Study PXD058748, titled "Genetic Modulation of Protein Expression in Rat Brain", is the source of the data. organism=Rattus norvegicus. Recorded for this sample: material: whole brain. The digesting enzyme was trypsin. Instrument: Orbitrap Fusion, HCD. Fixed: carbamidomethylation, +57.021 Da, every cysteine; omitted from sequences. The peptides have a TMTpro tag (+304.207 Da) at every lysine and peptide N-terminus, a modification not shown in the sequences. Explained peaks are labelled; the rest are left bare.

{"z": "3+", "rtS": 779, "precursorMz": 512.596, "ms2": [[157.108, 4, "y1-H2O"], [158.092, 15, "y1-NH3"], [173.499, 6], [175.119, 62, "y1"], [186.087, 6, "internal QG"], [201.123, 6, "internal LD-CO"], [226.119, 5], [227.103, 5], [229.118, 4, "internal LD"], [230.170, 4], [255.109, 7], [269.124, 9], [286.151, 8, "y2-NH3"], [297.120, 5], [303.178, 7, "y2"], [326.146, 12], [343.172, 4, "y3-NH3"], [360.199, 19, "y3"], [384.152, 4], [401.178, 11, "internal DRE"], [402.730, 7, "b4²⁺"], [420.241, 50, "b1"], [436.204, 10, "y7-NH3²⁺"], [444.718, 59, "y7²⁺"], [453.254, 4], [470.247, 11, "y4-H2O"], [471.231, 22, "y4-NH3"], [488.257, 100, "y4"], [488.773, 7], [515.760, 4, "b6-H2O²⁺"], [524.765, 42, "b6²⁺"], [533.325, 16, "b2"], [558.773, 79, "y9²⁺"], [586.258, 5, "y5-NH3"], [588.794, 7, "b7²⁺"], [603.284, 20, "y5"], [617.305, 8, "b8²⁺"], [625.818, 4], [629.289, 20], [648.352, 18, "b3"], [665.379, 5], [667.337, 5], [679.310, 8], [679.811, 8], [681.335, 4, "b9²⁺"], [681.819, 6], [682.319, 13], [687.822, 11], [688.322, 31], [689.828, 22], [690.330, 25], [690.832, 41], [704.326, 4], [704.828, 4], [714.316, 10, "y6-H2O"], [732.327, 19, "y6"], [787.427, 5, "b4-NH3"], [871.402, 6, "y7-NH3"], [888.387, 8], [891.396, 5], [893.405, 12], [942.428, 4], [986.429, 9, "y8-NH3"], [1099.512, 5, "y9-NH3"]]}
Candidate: DLDREDQGQR (99%)
Explained intensity: 69%
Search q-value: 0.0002
Measured neutral mass: 1534.766 Da